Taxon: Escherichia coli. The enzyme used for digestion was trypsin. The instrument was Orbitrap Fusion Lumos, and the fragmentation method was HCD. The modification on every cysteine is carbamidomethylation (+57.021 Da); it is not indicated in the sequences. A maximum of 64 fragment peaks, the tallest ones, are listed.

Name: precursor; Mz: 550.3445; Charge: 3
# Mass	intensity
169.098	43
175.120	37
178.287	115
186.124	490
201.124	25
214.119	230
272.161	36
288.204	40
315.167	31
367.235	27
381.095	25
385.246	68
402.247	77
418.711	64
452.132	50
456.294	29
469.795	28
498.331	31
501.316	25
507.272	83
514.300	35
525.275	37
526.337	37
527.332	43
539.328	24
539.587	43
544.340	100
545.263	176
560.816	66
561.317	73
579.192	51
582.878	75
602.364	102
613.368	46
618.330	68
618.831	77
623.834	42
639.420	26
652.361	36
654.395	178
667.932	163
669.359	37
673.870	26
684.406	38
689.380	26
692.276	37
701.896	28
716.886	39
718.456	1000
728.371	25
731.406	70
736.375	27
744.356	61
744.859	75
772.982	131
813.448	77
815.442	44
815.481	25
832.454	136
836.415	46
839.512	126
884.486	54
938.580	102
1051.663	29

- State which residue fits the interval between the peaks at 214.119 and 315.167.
  Spacing 101.048 -> threonine (T), residue mass 101.048.

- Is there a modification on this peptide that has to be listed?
  None to report.

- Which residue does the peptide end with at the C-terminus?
  R, that is, arginine.

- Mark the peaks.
  y1 175.12; y2 288.20; y4 456.29; y6 654.40; y8 839.51; y9 938.58; y9 2+ 469.80; y10 1051.66; y10 2+ 526.34; y11 2+ 582.88; y12 2+ 639.42; y13 2+ 667.93; y14 2+ 718.46; b2 214.12; b3 315.17; y5-H2O 539.33; a2 186.12; prec-H2O 3+ 544.34; int. PA 169.10; int. VT 201.12; int. TGI 272.16; int. TGIL 385.25

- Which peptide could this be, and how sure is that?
  NVTGILIVGKPTPALR
Chance of being right: 0.99
Alternative assignments: none found

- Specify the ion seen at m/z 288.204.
  m/z 288.204 = y2; the last 2 residues (LR), charge 1+.

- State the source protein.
  HTH-type transcriptional regulator EbgR (ebgR, P06846), residues 114 to 129.

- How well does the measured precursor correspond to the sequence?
  Compared with the calculated m/z (550.3418), the error amounts to +4.9 ppm.